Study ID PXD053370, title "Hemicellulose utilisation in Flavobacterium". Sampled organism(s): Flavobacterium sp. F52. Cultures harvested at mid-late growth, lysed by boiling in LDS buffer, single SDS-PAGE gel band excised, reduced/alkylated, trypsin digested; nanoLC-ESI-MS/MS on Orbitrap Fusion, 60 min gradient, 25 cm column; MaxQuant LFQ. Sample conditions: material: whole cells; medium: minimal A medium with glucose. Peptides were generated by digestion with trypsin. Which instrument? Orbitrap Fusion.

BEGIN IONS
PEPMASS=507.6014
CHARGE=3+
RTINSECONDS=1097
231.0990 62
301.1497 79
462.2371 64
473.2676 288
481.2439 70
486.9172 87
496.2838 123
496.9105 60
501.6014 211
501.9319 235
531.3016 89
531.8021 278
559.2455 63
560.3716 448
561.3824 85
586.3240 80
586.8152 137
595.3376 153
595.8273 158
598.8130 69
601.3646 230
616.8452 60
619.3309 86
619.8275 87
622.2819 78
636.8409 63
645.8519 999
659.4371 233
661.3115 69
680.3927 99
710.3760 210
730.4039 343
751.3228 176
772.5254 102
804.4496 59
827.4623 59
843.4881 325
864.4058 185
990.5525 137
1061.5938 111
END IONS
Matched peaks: 645.85 y11++ | 730.40 y6 | 843.49 y7 | 473.27 y4 | 501.93 precursor-NH3+++ | 601.36 y5 | 501.60 precursor-H2O+++ | 710.38 y12++ | 595.34 y10++ | 586.82 y10-NH3++ | 990.55 y8 | 1061.59 y9 | 531.30 y9++ | 586.32 y10-H2O++ | 301.15 int TQA | 636.84 y11-H2O++ | 231.10 b2
Proposed sequence: TETQAFLEKPTQK
Probability: 99%
Modifications: none
Chemical formula: C67H109N17O23
Intensity explained: 57%
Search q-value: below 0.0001
Protein: Gamma-glutamyl phosphate reductase (proA, A0ABY0LRG6)
Position in protein: 164-176
Stretches of unproven order: P10-K13